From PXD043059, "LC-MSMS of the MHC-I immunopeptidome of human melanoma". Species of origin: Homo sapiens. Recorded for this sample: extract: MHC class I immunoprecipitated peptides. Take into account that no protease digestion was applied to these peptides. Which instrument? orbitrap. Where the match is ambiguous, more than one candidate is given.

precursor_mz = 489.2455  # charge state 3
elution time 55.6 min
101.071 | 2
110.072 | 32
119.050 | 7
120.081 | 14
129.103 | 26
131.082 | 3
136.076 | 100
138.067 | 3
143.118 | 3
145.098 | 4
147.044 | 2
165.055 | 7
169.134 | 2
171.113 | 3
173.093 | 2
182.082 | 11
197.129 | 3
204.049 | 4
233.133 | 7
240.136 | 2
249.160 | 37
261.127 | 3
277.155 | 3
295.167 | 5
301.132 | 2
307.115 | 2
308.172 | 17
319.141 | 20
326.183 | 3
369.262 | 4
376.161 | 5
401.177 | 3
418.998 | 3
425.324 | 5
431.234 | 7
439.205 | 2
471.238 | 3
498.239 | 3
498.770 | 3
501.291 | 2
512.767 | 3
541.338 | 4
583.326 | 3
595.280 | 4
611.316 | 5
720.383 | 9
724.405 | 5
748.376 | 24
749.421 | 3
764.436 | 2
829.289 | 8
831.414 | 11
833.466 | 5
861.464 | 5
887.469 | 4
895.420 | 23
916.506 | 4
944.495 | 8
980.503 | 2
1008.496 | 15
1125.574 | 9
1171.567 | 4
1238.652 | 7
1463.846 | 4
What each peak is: y1 182.08, y2 295.17, y9++ 595.28, b2 277.16, b7 887.47, b8++ 512.77, b9 1171.57, y9-CH4SO 1125.57, y10-CH4SO 1238.65, a2 249.16, internal-EDR 401.18, imm(H) 110.07, imm(Y) 136.08
First choice: YIEDRPLHM[Oxidation]LY - almost certain
Calculated monoisotopic mass: 1464.7071 Da; Precursor mass error: +5.1 ppm; Matched intensity: 41%; Backbone bonds with an ion: 5 of 10; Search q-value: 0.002; Source protein: Lysyl oxidase homolog 3 (LOXL3, P58215); Position in protein: 543-553; Measured neutral mass: 1464.715 Da